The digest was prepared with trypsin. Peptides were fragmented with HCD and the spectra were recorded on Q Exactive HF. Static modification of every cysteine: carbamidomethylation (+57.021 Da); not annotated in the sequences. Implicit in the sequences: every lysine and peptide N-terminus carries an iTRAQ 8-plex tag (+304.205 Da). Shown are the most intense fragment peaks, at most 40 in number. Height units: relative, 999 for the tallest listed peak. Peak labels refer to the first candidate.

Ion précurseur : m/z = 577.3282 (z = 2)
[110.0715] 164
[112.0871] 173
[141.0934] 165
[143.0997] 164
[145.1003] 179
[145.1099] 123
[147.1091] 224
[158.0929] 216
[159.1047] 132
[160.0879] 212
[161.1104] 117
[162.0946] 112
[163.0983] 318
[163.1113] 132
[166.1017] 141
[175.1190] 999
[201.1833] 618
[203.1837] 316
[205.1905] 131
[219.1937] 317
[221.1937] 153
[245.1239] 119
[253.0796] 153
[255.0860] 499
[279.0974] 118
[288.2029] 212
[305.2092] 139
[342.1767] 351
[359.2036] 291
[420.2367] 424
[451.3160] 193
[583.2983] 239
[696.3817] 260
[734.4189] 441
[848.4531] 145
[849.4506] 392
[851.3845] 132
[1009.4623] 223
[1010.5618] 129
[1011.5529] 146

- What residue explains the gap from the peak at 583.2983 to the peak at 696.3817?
  The residue matching the gap of 113.0834 is leucine or isoleucine (L/I), residue mass 113.0841.

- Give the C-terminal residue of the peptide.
  R (arginine).

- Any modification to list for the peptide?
  None to report.

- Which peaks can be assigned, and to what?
  175.12 → y1
734.42 → y6
420.24 → b1
342.18 → y3-NH3
359.20 → y3
696.38 → b3
583.30 → b2
158.09 → y1-NH3
112.09 → immonium R-NH3
305.21 → whole tag
245.12 → y2-NH3

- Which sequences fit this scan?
  DYLVPSR
Est. probability: 98%

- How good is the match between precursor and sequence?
  That is an error of -2.4 ppm, since the calculated m/z is 577.3296.

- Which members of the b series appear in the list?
  b1, b2 and b3.

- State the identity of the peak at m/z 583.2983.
  At m/z 583.2983 the ion is b2, which denotes the first 2 residues (DY), charge 1+.